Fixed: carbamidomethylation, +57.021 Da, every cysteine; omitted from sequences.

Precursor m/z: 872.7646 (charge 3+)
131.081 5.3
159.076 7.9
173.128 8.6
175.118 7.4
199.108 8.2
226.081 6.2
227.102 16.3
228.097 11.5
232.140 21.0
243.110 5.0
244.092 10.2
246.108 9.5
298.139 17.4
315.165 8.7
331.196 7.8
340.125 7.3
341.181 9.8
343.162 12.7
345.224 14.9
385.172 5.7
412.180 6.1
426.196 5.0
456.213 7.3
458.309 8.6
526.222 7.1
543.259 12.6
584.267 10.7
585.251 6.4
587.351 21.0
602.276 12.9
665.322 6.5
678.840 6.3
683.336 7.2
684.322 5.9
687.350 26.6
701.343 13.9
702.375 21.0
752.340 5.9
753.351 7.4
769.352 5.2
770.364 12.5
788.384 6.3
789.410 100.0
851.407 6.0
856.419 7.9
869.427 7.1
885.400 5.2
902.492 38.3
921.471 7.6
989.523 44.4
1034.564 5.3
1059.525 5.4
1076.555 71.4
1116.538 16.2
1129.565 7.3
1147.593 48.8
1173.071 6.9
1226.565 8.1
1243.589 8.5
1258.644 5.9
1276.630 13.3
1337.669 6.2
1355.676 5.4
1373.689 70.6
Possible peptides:
#1 SASINEVSVQNNPEASSISDEILGR (0.99)
PTMs: none
Chemical formula: C107H178N32O44
Theoretical neutral mass: 2615.2675 Da
Explained intensity: 85%
Bonds covered: 18 of 24
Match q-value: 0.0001
Source protein: ABC transporter B member 26 (KIW84_023056, A0A9D4YHW5)
Position in protein: 60-84
Taxon: Pisum sativum
Observed mass: 2615.272 Da
Stretches of unproven order: S1-A2, I4-E6, V9-N12
Fragment assignments:
a2	131.081
b2	159.076
y1	175.118
internal PE-CO	199.108
internal NE-H2O	226.081
internal PE	227.102
b3-H2O	228.097
y2	232.140
internal QN	243.110
internal NE	244.092
b3	246.108
internal PEA	298.139
internal SIN	315.165
b4-H2O	341.181
internal NEV	343.162
y3	345.224
internal PEAS	385.172
internal NPEA	412.180
b5-NH3	456.213
y4	458.309
b6-H2O	584.267
b6-NH3	585.251
y5	587.351
b6	602.276
y13-NH3++	678.840
b7-H2O	683.336
b7-NH3	684.322
y13++	687.350
b7	701.343
y6	702.375
b8-H2O	770.364
b8	788.384
y7	789.410
y16-H2O++	856.419
b9-H2O	869.427
y8	902.492
y9	989.523
y10-NH3	1059.525
y10	1076.555
y11	1147.593
b12-NH3	1226.565
b12	1243.589
y12	1276.630
y13-H2O	1355.676
y13	1373.689

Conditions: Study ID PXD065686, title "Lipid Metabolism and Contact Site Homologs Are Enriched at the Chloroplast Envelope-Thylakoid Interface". Source species: Lathyrus oleraceus. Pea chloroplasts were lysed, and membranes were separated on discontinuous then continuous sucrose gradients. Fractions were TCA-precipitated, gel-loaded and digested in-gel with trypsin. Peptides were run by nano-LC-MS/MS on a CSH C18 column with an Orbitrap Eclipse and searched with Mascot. Sample conditions: material: chloroplast membrane fraction; extract: sucrose gradient membrane fraction, in-gel tryptic digest. The peptides result from digestion with trypsin. MS used: Orbitrap Eclipse.